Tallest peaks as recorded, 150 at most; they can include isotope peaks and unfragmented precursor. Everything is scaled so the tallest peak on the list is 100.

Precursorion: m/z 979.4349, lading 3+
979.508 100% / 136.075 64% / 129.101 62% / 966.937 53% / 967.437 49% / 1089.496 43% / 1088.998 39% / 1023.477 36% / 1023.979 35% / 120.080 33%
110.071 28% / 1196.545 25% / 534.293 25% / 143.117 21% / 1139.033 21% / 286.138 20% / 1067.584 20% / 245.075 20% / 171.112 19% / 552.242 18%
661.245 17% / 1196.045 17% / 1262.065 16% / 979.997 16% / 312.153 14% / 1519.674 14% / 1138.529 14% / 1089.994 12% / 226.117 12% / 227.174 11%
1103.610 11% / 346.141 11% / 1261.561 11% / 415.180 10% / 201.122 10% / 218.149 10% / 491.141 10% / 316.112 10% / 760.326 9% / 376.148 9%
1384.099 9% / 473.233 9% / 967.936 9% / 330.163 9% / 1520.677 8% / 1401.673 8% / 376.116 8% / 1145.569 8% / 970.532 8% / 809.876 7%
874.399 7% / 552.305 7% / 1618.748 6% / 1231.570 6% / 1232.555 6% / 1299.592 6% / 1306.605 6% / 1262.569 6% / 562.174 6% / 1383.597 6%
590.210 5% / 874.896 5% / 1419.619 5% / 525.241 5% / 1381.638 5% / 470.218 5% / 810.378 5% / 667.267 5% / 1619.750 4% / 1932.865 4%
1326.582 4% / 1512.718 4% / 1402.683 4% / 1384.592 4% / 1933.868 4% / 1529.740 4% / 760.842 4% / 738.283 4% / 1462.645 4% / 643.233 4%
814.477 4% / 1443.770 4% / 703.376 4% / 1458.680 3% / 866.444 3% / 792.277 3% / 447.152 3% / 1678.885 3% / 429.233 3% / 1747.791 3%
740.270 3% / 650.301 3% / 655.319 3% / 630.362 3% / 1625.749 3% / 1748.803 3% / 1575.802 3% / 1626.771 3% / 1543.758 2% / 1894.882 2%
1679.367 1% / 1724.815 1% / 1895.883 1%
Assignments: y2 +AK = 218.149, y5 +C(cam)SS = 552.242, y6 +D = 667.267, y11 = 1299.592, y11 2+ = 650.301, y12 +Y = 1462.645, y13 +G = 1519.674, y14 +V = 1618.748, y14 2+ = 809.876, y15 +E = 1747.791, y15 2+ = 874.399, y17 +GQ = 1932.865, y17 2+ = 966.937, y18 2+ +L = 1023.477, y19 2+ +M = 1088.998, y20 2+ +V = 1138.529, y21 2+ +D = 1196.045, y22 2+ +M = 1261.561, y24 2+ +DE = 1383.597, b2 +VA = 171.112, b3 +D = 286.138, b4 +E = 415.180, b6 +MD = 661.245, y1-H2O = 129.101, y2-NH3 = 201.122, b6-H2O = 643.233, a2 = 143.117, internal-DE = 245.075, internal-ADE = 316.112, internal-MDV = 346.141, internal-DEM = 376.116, internal-ADEM = 447.152, internal-DEMD = 491.141, Imm-F = 120.080, Imm-Y = 136.075, y14 2+ isotope = 810.378, y15 2+ isotope = 874.896, y17 2+ isotope = 967.437, y17 2+ 2nd isotope = 967.936, y18 2+ isotope = 1023.979, y19 2+ isotope = 1089.496, y19 2+ 2nd isotope = 1089.994, y20 2+ isotope = 1139.033, y21 2+ isotope = 1196.545, y22 2+ isotope = 1262.065, y22 2+ 2nd isotope = 1262.569, y24 2+ isotope = 1384.099, y24 2+ 2nd isotope = 1384.592, y13 isotope = 1520.677, y14 isotope = 1619.750, y15 isotope = 1748.803, y17 isotope = 1933.868
Peptide: VADEMDVMLGQEVGYSIRFEDC(cam)SSAK, very strong, 99%
Chemical formula: C123H194N32O45S3
Precursor error: -7.1 ppm
Explained intensity: 66%
Bonds covered: 16 of 25
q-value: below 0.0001

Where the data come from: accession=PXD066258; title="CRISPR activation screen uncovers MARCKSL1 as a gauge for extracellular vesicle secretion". Material from Homo sapiens was analysed. Enzyme: trypsin. Acquired with HCD fragmentation.